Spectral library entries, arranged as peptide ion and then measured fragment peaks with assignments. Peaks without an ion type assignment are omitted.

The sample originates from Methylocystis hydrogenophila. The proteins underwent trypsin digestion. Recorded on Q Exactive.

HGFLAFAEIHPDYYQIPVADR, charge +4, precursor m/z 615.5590
(169.134 | 8) [int. PV-CO]
(175.119 | 16) [y1]
(183.149 | 5) [int. IP-CO]
(195.088 | 10) [b2]
(197.129 | 6) [int. PV]
(211.144 | 4) [int. IP]
(279.156 | 22) [y5++]
(324.146 | 3) [b3-H2O]
(342.156 | 7) [b3]
(361.183 | 12) [y3]
(376.151 | 5) [int. PDY]
(455.241 | 5) [b4]
(460.252 | 11) [y4]
(526.278 | 8) [b5]
(540.282 | 3) [y5-NH3]
(557.304 | 100) [y5]
(562.288 | 5) [b10++]
(660.317 | 6) [y11-NH3++]
(668.331 | 12) [b12++]
(670.390 | 6) [y6]
(673.346 | 4) [b6]
(749.859 | 32) [b13++]
(831.390 | 18) [b14++]
(873.425 | 5) [b8]
(895.420 | 18) [b15++]
(986.506 | 7) [b9]
(1123.568 | 11) [b10]
How sure: 99%